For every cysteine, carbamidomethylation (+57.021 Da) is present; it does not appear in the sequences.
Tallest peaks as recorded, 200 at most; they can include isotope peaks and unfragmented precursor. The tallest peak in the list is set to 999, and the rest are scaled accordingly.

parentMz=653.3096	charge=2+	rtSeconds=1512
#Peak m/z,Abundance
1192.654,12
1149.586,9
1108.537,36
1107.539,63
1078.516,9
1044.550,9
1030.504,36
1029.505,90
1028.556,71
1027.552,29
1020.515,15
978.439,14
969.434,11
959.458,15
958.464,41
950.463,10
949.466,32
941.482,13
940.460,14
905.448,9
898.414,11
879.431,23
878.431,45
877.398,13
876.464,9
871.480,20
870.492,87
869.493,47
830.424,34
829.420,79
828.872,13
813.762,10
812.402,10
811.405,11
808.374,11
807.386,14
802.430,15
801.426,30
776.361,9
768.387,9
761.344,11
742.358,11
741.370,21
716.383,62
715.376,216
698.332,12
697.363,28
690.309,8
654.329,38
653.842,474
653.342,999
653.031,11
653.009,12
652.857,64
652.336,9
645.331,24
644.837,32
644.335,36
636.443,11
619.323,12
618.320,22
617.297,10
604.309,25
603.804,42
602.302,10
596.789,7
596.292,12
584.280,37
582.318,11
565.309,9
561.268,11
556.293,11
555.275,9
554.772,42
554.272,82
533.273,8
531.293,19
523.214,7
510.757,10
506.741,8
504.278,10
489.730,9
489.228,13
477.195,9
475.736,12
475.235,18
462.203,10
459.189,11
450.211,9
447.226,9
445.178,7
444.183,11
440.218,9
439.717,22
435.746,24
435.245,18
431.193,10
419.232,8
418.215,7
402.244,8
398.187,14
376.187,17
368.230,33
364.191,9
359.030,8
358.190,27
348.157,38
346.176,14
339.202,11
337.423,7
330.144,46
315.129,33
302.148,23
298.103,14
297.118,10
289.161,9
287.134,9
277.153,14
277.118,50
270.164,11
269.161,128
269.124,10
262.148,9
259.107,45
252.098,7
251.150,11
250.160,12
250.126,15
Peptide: EFAENPSYVHL
Chance of being right: 0.99
Alternative assignments: none in contention
Mods: none
Chemical formula: C60H84N14O19
Precursor mass error: +0.7 ppm
Organism: Myxococcus xanthus
Residues the ladder does not order: E1-F2, H10-L11
Ions assigned: y2-H2O+ at 251.150, b2-H2O+ at 259.107, y2+ at 269.161, y2+ isotope at 270.164, b2+ at 277.118, AEN-H2O internal at 297.118, AEN internal at 315.129, b3-H2O+ at 330.144, b3+ at 348.157, y6++ at 358.190, y3+ at 368.230, PSYV internal at 447.226, b4-H2O+ at 459.189, b4+ at 477.195, y9-NH3++ at 506.741, y4+ at 531.293, PSYVH internal at 584.280, y5+ at 618.320, y5+ isotope at 619.323, y6-H2O+ at 697.363, y6+ at 715.376, y6+ isotope at 716.383, y7-H2O+ at 811.405, y7-H2O+ isotope at 812.402, y7+ at 829.420, y7+ isotope at 830.424, y8-H2O+ at 940.460, y8+ at 958.464, y9+ at 1029.505, y9+ isotope at 1030.504

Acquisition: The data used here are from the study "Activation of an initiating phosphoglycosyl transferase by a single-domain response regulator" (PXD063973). Organism: Myxococcus xanthus DK 1622. Enzyme: trypsin. The spectra come from Orbitrap Exploris 480, and fragmentation was by HCD.